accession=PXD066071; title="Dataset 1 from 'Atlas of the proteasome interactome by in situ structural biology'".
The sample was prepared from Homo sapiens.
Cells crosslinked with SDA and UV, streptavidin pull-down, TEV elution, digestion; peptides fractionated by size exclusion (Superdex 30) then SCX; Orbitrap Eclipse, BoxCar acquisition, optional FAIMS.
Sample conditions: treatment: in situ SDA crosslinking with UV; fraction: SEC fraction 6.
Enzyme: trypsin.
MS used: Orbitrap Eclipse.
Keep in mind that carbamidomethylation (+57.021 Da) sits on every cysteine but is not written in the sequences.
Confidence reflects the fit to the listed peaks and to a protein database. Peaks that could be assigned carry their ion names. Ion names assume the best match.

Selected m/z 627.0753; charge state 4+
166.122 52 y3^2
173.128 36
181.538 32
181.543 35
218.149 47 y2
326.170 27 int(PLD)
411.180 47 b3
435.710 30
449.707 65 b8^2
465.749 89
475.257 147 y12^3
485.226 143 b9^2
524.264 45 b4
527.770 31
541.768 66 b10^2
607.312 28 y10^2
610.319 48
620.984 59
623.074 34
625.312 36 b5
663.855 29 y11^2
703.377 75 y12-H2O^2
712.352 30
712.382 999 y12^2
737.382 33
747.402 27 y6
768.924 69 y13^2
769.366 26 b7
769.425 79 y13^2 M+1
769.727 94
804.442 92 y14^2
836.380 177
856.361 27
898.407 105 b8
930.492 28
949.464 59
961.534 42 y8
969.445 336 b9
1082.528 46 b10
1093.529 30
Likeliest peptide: LCHITSGEALPLDHTLETWIAK [confident, 99%]
Chemical formula: C112H177N29O34S
Calculated mass: 2504.2733 Da
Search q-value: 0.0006
From protein: AN1-type zinc finger protein 1 (ZFAND1, Q8TCF1)
Position in protein: 216-237
Organism: Homo sapiens
Precursor neutral mass: 2504.272 Da
Order not fixed by the main ion series: L1-H3, S6-G7, D13-H14, T15-L16, E17-W19, A21-K22